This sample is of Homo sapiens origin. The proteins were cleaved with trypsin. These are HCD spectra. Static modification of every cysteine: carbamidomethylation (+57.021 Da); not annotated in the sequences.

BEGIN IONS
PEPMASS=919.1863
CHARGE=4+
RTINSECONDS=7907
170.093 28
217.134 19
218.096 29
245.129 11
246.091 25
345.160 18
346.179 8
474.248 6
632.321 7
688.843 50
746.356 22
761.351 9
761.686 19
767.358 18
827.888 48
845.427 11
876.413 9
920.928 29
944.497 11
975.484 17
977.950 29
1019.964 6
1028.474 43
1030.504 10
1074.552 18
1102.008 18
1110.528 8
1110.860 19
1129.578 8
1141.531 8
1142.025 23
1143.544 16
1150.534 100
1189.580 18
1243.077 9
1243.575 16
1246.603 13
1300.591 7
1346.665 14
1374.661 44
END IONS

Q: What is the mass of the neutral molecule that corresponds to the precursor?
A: By the relation M = (m/z − 1.00728) × 4, M is 3672.716 Da.

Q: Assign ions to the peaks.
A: 217.13 -> internal PF-CO, 218.10 -> a2, 245.13 -> internal PF, 246.09 -> b2, 345.16 -> b3, 346.18 -> internal PFT, 688.84 -> y13 2+, 746.36 -> y14 2+, 767.36 -> y20 3+, 827.89 -> y15 2+, 876.41 -> b7, 920.93 -> y16 2+, 975.48 -> b8, 977.95 -> y17 2+, 1019.96 -> y18-NH3 2+, 1028.47 -> y18 2+, 1074.55 -> b9, 1102.01 -> y19 2+, 1110.53 -> y29 3+, 1110.86 -> y29 3+ 13C, 1141.53 -> y20-H2O 2+, 1142.03 -> y20-NH3 2+, 1143.54 -> y30 3+, 1150.53 -> y20 2+, 1189.58 -> b10, 1243.08 -> y22 2+, 1243.58 -> y22 2+ 13C, 1246.60 -> b11, 1300.59 -> y23 2+, 1346.67 -> a12, 1374.66 -> b12

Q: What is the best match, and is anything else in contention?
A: NMVNFRNVVDGQPFTNWYDNGSNQVAFGRGNR (confident)

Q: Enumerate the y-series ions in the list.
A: y13, y14, y15, y16, y17, y18, y19, y20, y22, y23, y29 and y30.

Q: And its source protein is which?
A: Alpha-amylase 1A (AMY1A, P0DUB6), residues 408 to 439; the same sequence is also encoded elsewhere (other genes: 3).